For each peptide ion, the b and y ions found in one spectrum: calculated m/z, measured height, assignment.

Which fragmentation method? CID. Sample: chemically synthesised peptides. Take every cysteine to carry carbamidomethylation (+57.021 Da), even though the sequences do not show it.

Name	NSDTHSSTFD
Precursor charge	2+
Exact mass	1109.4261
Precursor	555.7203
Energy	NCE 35
489.202(100) b(9)++
830.328(65) b(8)
281.113(35) y(2)
909.358(34) y(8)
498.699(23) y(9)++
729.280(18) b(7)
977.396(17) b(9)
794.332(16) y(7)
202.082(10) b(2)
693.284(10) y(6)
642.248(7) b(6)
382.161(6) y(3)
418.157(4) b(4)
469.193(4) y(4)
317.109(3) b(3)
397.669(3) y(7)++
415.667(3) b(8)++
455.183(3) y(8)++
555.216(2) b(5)
996.391(2) y(9)
365.144(1) b(7)++
$$$$

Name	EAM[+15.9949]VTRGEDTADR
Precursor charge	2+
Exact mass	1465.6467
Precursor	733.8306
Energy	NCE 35
462.231(100) y(4)
1005.431(69) b(9)
669.309(31) y(12)++
1292.542(31) b(12)
577.258(12) y(5)
763.322(6) y(7)
890.404(6) b(8)
$$$$

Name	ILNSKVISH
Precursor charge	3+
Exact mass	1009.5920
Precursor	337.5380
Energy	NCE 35
392.719(100) y(7)++
449.261(90) y(8)++
227.175(12) b(2)
156.077(9) y(1)
384.753(8) b(7)++
228.134(6) y(4)++
356.193(6) y(3)
455.261(6) y(4)
243.109(4) y(2)
328.211(4) b(6)++
278.676(3) b(5)++
428.250(3) b(4)
556.345(2) b(5)
292.182(1) y(5)++
$$$$

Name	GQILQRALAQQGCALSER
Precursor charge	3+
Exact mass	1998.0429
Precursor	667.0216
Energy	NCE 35
604.349(100) b(11)++
792.367(100) y(7)
850.947(90) y(15)++
804.936(84) b(15)++
907.489(80) y(16)++
560.264(66) y(10)++
880.536(59) b(8)
391.194(56) y(3)
540.314(55) b(5)
920.425(53) y(8)
632.860(48) b(12)++
794.405(42) y(14)++
735.345(37) y(6)
848.452(36) b(16)++
652.325(35) y(12)++
712.875(33) b(13)++
575.315(32) y(5)
748.394(31) b(14)++
440.772(29) b(8)++
1119.521(29) y(10)
951.573(28) b(9)
504.278(25) y(4)
524.746(21) y(9)++
1048.484(20) y(9)
730.375(18) y(13)++
1079.632(17) b(10)
412.255(16) b(4)
616.806(15) y(11)++
767.452(15) b(7)
460.716(14) y(8)++
912.973(12) b(17)++
476.290(11) b(9)++
299.171(10) b(3)
304.162(9) y(2)
348.711(6) b(6)++
696.415(6) b(6)
384.230(5) b(7)++
971.518(2) y(17)++
288.161(1) y(5)++
368.176(1) y(6)++
1232.605(1) y(11)
1264.712(1) b(12)
$$$$

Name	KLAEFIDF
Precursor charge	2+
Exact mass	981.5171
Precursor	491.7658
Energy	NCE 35
702.419(100) b(6)
817.445(80) b(7)
281.113(72) y(2)
166.086(29) y(1)
442.266(28) b(4)
541.266(23) y(4)
589.334(21) b(5)
394.197(11) y(3)
409.226(9) b(7)++
313.223(6) b(3)
670.308(6) y(5)
741.345(4) y(6)
242.186(2) b(2)
351.713(2) b(6)++
$$$$

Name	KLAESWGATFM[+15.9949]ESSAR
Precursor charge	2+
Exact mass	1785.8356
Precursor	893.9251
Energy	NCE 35
1072.473(100) y(10)
843.436(50) b(8)
944.484(50) b(9)
1345.584(50) y(12)
1258.552(44) y(11)
715.377(31) b(6)
1015.451(25) y(9)
420.220(19) y(4)
696.298(19) y(6)
829.878(19) y(15)++
1545.664(19) y(14)
442.266(12) b(4)
772.399(12) b(7)
773.336(12) y(14)++
1091.552(12) b(10)
1367.630(12) b(12)
1474.627(12) y(13)
529.298(6) b(5)
549.263(6) y(5)
1658.748(6) y(15)
$$$$